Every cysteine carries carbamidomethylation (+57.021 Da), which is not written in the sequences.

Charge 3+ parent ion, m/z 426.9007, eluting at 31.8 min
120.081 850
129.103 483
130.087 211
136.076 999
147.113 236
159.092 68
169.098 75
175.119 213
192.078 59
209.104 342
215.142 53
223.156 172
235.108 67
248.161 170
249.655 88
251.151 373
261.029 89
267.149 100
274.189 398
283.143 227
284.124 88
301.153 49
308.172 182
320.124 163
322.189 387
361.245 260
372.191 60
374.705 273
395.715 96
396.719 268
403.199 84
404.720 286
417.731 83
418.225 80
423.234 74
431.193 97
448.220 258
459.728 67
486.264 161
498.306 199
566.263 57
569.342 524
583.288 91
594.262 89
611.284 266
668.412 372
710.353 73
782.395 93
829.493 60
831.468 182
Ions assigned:
* 147.113 = y1 +K
* 248.161 = y2 +T
* 361.245 = y3 +L
* 498.306 = y4 +H
* 249.655 = y4++
* 569.342 = y5 +A
* 668.412 = y6 +V
* 831.468 = y7 +Y
* 301.153 = b3 +KGD
* 448.220 = b4 +F
* 611.284 = b5 +Y
* 710.353 = b6 +V
* 459.728 = b8++ +AH
* 129.103 = y1-H2O
* 130.087 = y1-NH3
* 169.098 = b2-NH3
* 283.143 = b3-H2O
* 284.124 = b3-NH3
* 431.193 = b4-NH3
* 594.262 = b5-NH3
* 583.288 = a5
* 209.104 = internal AH
* 215.142 = internal LT
* 223.156 = internal HL-CO
* 251.151 = internal HL
* 308.172 = internal VAH
* 320.124 = internal GDF
* 322.189 = internal AHL
* 423.234 = internal AHLT
* 120.081 = imm. F
* 136.076 = imm. Y
Sequence: KGDFYVAHLTK
Confidence: 99%
Molecular formula: C60H91N15O16
Theoretical neutral mass: 1277.6768 Da
Error: +2.7 ppm
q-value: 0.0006
Protein match: Glycine--tRNA ligase beta subunit (glyS, Q57EW1)
Location: 105-115
Species: Brucella abortus
Residues the ladder does not order: K1-D3

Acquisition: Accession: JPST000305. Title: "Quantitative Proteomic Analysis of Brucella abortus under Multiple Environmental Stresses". This one is from Brucella abortus. Sample conditions: strain: 104-M; material: cells. The protein sample was treated with trypsin for digestion. Instrument = Q Exactive.